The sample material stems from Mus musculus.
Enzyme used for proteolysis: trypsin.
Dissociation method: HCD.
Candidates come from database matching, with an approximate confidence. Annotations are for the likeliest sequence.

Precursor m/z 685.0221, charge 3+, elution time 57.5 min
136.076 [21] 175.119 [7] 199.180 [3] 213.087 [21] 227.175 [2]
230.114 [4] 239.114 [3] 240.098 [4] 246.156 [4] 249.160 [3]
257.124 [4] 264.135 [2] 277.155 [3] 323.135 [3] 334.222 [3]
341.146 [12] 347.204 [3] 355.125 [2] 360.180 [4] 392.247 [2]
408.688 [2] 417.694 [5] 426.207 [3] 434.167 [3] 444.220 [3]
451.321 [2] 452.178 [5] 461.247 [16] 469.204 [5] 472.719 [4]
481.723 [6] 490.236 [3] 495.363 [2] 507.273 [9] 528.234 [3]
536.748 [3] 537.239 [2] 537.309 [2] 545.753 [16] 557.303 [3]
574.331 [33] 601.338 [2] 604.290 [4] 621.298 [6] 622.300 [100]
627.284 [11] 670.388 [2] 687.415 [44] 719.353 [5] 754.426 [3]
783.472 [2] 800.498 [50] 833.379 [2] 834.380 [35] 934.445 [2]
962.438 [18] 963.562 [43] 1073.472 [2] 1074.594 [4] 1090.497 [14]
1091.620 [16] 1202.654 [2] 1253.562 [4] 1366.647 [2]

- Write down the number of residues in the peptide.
  15 residues in total.

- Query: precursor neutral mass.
  Result 2052.044 Da; calc: (m/z − 1.00728) × 3.

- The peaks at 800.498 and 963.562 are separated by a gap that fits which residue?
  Taking the difference yields 163.064, in agreement with tyrosine (Y), residue mass 163.063.

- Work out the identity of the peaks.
  immonium Y = 136.076, y1 = 175.119, int(LI-CO) = 199.180, int(DP) = 213.087, int(LI) = 227.175, y2 = 246.156, int(YL-CO) = 249.160, int(QQ) = 257.124, int(YL) = 277.155, int(PDQ) = 341.146, y3 = 347.204, b1 = 392.247, y4-NH3 = 444.220, y4 = 461.247, int(PDQQ) = 469.204, b2 = 507.273, y9-H2O++ = 537.309, y5-NH3 = 557.303, y5 = 574.331, y10-H2O++ = 601.338, b3-H2O = 604.290, b3 = 622.300, y6-NH3 = 670.388, y6 = 687.415, b4 = 719.353, y7-NH3 = 783.472, y7 = 800.498, b5 = 834.380, a6 = 934.445, b6 = 962.438, y8 = 963.562, b7-NH3 = 1073.472, y9-NH3 = 1074.594, b7 = 1090.497, y9 = 1091.620, y10-NH3 = 1202.654, b8 = 1253.562, b9 = 1366.647

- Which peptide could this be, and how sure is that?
  (tmtpro)-SDDPDQQYLILNTAR
P(correct): 0.99